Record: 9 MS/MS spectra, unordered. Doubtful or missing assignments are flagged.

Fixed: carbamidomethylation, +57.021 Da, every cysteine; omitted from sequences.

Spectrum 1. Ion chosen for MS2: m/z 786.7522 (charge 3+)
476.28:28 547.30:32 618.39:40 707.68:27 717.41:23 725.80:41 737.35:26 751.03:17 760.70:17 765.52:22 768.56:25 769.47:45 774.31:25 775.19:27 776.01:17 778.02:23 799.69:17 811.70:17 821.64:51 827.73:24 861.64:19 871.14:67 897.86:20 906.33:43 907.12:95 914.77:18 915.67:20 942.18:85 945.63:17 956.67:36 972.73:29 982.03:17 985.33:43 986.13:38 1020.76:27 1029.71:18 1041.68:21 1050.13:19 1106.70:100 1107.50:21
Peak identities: 476.28: y4, 547.30: y5, 618.39: y6, 707.68: b14(2+), 717.41: y7, 821.64: b16(2+), 871.14: b17(2+), 906.33: b18(2+), 942.18: b19(2+), 945.63: y9, 985.33: b20(2+), 1050.13: b21(2+), 1106.70: b22(2+)
Sequence: SLAGDLQSQLEGLTDLVAASEIK - 60%

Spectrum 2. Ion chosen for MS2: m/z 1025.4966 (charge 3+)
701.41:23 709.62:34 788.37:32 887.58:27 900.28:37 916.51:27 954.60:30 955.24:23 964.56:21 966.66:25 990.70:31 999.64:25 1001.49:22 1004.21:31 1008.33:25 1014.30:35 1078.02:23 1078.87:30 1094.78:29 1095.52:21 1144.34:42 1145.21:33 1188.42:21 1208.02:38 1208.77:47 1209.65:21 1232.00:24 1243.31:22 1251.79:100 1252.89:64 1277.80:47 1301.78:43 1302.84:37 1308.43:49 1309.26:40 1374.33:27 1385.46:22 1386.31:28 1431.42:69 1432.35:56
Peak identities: 709.62: y12(2+), 900.28: y15(2+), 916.51: y23(3+), 954.60: y24(3+), 964.56: y16(2+), 966.66: y8, 1001.49: b9-H2O, 1078.02: y18(2+), 1094.78: y9, 1208.02: y20(2+), 1251.79: y21(2+), 1301.78: b22(2+), 1308.43: y22(2+), 1431.42: y24(2+)
Sequence: NVDMLSEMVQEHDEPILQHLQDVQVK - 90%
PTMs: none; Molecular formula: C131H212N36O45S2; Precursor error: -5.5 ppm; Share of listed intensity explained: 40%; Cleavages seen: 12 of 25; Taxon: Magallana gigas

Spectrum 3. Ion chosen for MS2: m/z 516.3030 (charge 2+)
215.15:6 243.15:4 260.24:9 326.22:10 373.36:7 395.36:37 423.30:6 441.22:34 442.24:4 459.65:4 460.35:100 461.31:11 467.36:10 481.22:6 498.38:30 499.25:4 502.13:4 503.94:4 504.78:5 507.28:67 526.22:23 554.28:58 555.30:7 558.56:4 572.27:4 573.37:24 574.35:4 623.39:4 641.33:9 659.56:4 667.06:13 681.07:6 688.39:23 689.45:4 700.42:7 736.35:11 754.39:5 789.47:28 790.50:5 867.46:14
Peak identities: 215.15: a2, 260.24: y2, 326.22: b3-H2O, 373.36: y3, 395.36: y7(2+), 441.22: b4-H2O, 460.35: y4, 461.31: y4+i, 507.28: precursor-H2O(2+), 554.28: b5-H2O, 555.30: b5-H2O+i, 572.27: b5, 573.37: y5, 574.35: y5+i, 641.33: b6-H2O, 688.39: y6, 689.45: y6+i, 754.39: b7-H2O, 789.47: y7, 790.50: y7+i, 867.46: b8-H2O
Sequence: EITDISILK - 99%
PTMs: none; Molecular formula: C46H82N10O16; Precursor error: +0.4 ppm; Share of listed intensity explained: 76%; Cleavages seen: 6 of 8

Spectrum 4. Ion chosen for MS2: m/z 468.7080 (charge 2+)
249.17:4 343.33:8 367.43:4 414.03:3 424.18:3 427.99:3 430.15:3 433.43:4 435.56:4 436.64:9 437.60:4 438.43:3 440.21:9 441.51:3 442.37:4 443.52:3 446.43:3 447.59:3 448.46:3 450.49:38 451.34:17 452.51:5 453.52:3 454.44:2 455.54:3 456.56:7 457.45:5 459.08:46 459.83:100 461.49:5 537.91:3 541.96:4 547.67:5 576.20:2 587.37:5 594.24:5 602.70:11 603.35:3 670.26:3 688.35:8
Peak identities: 249.17: b2, 343.33: y3, 440.21: y4-H2O, 459.83: precursor-H2O(2+), 576.20: b5-H2O, 587.37: y5, 594.24: b5, 688.35: y6
Sequence: M[+15.9949]TTEDPAR - 90%
PTMs: oxidation on M1; Molecular formula: C36H61N11O16S; Precursor error: -0.4 ppm; Share of listed intensity explained: 40%; Cleavages seen: 3 of 7

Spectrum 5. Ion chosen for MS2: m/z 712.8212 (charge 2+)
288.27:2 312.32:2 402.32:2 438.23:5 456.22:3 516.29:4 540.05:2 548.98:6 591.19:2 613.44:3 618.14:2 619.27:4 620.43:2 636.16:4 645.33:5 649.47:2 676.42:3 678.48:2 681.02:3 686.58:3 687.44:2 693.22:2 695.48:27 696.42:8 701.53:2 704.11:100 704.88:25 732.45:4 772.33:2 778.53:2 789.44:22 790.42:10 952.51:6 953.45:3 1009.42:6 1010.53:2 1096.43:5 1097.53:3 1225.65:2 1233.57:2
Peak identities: 288.27: y2, 402.32: y3, 456.22: b5-NH3, 516.29: y4, 548.98: y10(2+), 613.44: y11(2+), 618.14: b6-H2O, 619.27: b6-NH3, 636.16: b6, 645.33: y5, 676.42: b7-NH3, 693.22: b7, 704.11: precursor-H2O(2+), 732.45: y6, 789.44: y7, 790.42: y7+i, 952.51: y8, 953.45: y8+i, 1009.42: y9, 1010.53: y9+i, 1096.43: y10, 1097.53: y10+i
Sequence: QAESGYGSENNLR - 99%
PTMs: none; Molecular formula: C57H89N19O24; Precursor error: -3.5 ppm; Share of listed intensity explained: 67%; Cleavages seen: 10 of 12

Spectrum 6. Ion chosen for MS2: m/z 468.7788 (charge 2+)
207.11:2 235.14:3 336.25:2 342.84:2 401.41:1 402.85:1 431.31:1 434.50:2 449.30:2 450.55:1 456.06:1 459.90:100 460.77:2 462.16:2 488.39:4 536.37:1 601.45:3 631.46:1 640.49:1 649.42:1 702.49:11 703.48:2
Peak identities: 207.11: a2, 235.14: b2, 336.25: b3, 449.30: b4, 459.90: precursor-H2O(2+), 488.39: y4, 536.37: b5, 601.45: y5, 649.42: b6, 702.49: y6, 703.48: y6+i
Sequence: AYTLSILR - 99%
PTMs: none; Molecular formula: C43H73N11O12; Precursor error: -1.0 ppm; Share of listed intensity explained: 90%; Cleavages seen: 5 of 7

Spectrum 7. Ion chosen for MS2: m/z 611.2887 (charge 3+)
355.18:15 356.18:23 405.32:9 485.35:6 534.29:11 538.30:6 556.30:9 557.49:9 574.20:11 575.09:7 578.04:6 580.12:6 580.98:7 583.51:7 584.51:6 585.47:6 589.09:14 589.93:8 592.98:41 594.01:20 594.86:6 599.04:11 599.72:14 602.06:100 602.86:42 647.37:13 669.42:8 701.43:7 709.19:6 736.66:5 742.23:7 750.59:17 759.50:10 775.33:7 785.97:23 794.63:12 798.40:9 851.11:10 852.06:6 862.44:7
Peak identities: 485.35: b10-H2O(2+), 701.43: b14(2+), 750.59: y16-H2O(2+), 759.50: y16(2+), 785.97: y17-H2O(2+), 798.40: b8-NH3
Sequence: NEAPSQSTTAATNQAGAGR - 60%

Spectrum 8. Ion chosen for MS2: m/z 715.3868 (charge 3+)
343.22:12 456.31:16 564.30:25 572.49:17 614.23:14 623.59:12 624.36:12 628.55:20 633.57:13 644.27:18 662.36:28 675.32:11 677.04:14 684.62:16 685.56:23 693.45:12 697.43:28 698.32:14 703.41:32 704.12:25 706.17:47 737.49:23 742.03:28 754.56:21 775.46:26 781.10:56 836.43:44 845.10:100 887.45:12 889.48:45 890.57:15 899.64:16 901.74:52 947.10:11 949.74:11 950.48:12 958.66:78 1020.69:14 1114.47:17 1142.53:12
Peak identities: 343.22: b3, 456.31: b4, 623.59: y11(2+), 628.55: b11(2+), 662.36: y6, 685.56: b12(2+), 737.49: y13(2+), 742.03: b13(2+), 775.46: y7, 781.10: y14(2+), 845.10: y15(2+), 889.48: y8, 890.57: y8+i, 899.64: b16(2+), 901.74: y16(2+), 949.74: y17-H2O(2+) or b17(2+), 958.66: y17(2+), 1142.53: b10
Sequence: DLNIQSEVDKINIDLSTVK - 99%
PTMs: none; Molecular formula: C92H158N24O34; Precursor error: +0.6 ppm; Share of listed intensity explained: 57%; Cleavages seen: 11 of 18

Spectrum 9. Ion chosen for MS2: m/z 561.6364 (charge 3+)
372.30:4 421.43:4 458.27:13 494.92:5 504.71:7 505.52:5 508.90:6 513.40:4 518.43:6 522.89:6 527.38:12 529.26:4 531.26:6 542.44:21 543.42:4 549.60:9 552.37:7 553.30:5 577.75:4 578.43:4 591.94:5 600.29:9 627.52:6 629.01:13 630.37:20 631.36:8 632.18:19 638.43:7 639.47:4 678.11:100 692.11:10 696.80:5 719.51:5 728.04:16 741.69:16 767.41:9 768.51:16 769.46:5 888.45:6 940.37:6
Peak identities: 458.27: y4 or b4, 527.38: b10(2+), 529.26: b5, 542.44: y10(2+), 577.75: y11(2+), 600.29: b6, 630.37: y6, 631.36: y6+i, 728.04: y14(2+), 940.37: b9
Sequence: DLTQAAPNELGDIVVK - 90%
PTMs: none; Molecular formula: C73H123N19O26; Precursor error: -0.8 ppm; Share of listed intensity explained: 27%; Cleavages seen: 5 of 15

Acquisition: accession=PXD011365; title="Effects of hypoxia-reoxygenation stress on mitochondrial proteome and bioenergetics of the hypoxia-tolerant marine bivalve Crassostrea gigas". Sample: Magallana gigas. Digest: trypsin. Fragment m/z values are accurate only to about 0.5.